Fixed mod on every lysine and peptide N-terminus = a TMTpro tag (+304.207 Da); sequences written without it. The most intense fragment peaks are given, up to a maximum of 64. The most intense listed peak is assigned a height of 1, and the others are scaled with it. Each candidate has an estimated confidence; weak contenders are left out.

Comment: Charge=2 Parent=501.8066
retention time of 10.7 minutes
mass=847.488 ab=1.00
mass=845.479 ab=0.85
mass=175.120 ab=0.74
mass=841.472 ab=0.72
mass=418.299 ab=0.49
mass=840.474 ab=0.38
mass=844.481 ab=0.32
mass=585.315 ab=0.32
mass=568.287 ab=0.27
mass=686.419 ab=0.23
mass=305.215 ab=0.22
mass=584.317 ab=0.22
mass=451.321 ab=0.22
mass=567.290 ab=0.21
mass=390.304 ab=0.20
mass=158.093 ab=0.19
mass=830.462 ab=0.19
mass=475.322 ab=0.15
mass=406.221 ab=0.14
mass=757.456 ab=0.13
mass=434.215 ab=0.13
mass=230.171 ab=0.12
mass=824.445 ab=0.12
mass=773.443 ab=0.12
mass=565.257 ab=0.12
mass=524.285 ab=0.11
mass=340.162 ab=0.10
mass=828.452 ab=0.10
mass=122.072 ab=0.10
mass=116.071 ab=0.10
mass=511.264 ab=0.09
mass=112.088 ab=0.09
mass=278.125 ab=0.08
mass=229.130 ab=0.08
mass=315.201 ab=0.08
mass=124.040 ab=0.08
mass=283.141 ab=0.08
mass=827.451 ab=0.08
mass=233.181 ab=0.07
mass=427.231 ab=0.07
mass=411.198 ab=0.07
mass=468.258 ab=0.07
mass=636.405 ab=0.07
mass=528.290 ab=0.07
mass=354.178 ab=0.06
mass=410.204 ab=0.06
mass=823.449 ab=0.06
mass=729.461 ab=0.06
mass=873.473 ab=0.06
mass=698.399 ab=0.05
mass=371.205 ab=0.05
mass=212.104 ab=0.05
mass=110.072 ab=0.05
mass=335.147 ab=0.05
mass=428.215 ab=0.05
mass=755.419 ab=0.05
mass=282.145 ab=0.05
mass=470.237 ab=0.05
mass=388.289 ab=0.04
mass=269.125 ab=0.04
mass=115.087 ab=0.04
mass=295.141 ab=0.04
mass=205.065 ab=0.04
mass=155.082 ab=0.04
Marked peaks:
175.120  y1 +R
528.290  y6
585.315  y7 +G
418.299  b1 +L
475.322  b2 +G
686.419  b5 +PGG
757.456  b6 +A
158.093  y1-NH3
229.130  y2-NH3
511.264  y6-NH3
568.287  y7-NH3
390.304  a1
729.461  a6
212.104  GPG internal
269.125  GPGG internal
283.141  PGGA internal
354.178  PGGAA internal
112.088  imm R-NH3
305.215  whole tag
Peptide matches:
- LGPGGAAR	99%
Elemental formula: C37[13C]7H76N12[15N]2O12
Theoretical neutral mass: 1001.5943 Da
Matched intensity: 34%
Bond coverage: 5 of 7
Source protein: Prolyl 3-hydroxylase 3 (P3h3, Q8CG70)
Position in protein: 131-138
Organism: Mus musculus
Precursor neutral mass: 1001.599 Da
Residues whose order the peaks leave open: P3-G5

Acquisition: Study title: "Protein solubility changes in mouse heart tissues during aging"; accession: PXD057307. Organism of origin: Mus musculus. Experimental condition: material: heart tissue; fraction: 31. The digesting enzyme was trypsin. Acquisition: HCD on Q Exactive HF.